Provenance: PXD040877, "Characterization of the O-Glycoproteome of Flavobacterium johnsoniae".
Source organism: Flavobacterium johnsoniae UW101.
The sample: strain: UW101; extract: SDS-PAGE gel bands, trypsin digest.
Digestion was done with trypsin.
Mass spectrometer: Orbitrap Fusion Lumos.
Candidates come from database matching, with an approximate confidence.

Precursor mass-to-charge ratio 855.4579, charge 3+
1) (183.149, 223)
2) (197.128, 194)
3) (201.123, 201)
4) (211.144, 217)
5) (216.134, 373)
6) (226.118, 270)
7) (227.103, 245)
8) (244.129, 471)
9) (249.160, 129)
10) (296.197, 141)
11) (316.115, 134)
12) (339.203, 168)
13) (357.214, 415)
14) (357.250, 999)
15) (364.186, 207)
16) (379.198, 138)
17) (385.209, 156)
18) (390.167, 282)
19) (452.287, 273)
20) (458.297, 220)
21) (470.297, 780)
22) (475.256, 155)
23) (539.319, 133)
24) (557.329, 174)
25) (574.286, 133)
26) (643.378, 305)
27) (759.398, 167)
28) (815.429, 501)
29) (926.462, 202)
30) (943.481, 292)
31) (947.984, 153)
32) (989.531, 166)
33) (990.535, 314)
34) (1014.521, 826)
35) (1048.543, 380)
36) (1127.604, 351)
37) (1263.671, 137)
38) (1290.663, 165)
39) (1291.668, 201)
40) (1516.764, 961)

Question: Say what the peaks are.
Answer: int PI-CO at 183.149, a2 at 201.123, int PI at 211.144, int SK at 216.134, int PE at 227.103, int DK at 244.129, b3-H2O at 339.203, b3 at 357.214, y3 at 357.250, int SLY at 364.186, int YSK at 379.198, int PEY at 390.167, b4-H2O at 452.287, y4 at 458.297, b4 at 470.297, b5-H2O at 539.319, b5 at 557.329, int PEYLA at 574.286, y6 at 643.378, y8 at 815.429, y9-NH3 at 926.462, y9 at 943.481, y17++ at 947.984, y10 at 1014.521, y11 at 1127.604, y12 at 1290.663, y12 M+1 at 1291.668, y14 at 1516.764

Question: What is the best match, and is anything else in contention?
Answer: LDKISLYSKPEYLAQGDNATPIK
How sure: 0.99